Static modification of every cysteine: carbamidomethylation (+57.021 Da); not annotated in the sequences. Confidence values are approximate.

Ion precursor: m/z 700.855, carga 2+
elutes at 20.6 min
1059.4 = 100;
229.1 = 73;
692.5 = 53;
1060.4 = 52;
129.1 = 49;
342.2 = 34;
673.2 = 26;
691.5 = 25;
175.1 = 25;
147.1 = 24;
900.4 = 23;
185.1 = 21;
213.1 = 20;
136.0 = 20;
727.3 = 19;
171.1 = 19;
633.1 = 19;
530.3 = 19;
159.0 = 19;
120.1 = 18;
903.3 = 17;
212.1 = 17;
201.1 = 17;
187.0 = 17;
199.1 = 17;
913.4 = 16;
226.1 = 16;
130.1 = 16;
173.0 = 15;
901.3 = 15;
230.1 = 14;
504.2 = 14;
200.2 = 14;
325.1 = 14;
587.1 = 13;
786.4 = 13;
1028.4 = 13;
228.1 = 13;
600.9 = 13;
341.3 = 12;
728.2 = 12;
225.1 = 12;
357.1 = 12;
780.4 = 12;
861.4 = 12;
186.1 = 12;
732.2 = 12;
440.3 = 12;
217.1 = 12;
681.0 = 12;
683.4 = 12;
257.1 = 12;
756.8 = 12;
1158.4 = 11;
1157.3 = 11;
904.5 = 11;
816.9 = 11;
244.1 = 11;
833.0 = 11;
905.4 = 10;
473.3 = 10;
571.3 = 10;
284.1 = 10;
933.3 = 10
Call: NNLPTEVEEISR, probability 0.99
Mods: none; Calculated monoisotopic mass: 1399.6943 Da; Explained intensity: 33%; Cleavages seen: 5 of 11; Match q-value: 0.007; From protein: PHD finger protein 12 (PF1, Q9W410); Protein positions: 397-408; Order not shown by the fragments: P4-T5, E6-E8, E9-S11
Ion assignments: 175.1 is y1, 504.2 is y4, 861.4 is y7, 1059.4 is y9, 530.3 is y9++, 229.1 is b2, 342.2 is b3, 244.1 is y2-H2O, 357.1 is y3-H2O, 212.1 is b2-NH3, 325.1 is b3-NH3, 201.1 is a2, 1060.4 is y9 M+1

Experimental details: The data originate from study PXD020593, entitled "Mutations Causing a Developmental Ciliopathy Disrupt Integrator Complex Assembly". Species listed for the study: Drosophila melanogaster and Homo sapiens. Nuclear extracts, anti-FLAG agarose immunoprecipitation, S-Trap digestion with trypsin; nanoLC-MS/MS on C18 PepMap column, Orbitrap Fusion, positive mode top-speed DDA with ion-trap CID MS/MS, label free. Proteins were proteolysed with trypsin. MS used: Orbitrap Fusion. The fragment scans are low resolution (about ±0.5 m/z).